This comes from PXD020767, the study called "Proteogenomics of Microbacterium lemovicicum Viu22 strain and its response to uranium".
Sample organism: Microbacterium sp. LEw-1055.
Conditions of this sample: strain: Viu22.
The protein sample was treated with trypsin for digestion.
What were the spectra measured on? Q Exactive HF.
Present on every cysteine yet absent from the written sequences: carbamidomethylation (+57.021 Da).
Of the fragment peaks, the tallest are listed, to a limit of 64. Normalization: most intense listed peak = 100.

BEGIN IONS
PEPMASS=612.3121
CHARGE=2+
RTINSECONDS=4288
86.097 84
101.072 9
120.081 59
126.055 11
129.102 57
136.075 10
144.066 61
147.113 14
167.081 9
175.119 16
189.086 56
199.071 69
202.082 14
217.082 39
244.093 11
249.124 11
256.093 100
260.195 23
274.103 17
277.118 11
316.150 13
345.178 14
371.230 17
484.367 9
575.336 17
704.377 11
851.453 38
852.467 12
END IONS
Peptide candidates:
* DTGVFESVEIK: 99%
Molecular formula: C54H86N12O20
Monoisotopic mass: 1222.6081 Da
Precursor mass error: +1.2 ppm
Explained intensity: 78%
Bond coverage: 7 of 10
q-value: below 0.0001
Precursor neutral mass: 1222.610 Da
Stretches of unproven order: D1-T2, S7-E9
Annotated peaks: 86.097 (imm. L/I); 120.081 (imm. F); 129.102 (y1-H2O); 147.113 (y1); 189.086 (a2); 199.071 (b2-H2O); 217.082 (b2); 249.124 (FE-CO internal); 256.093 (b3-H2O); 260.195 (y2); 274.103 (b3); 277.118 (FE internal); 316.150 (ESV internal); 371.230 (y3-H2O); 575.336 (y5); 704.377 (y6); 851.453 (y7)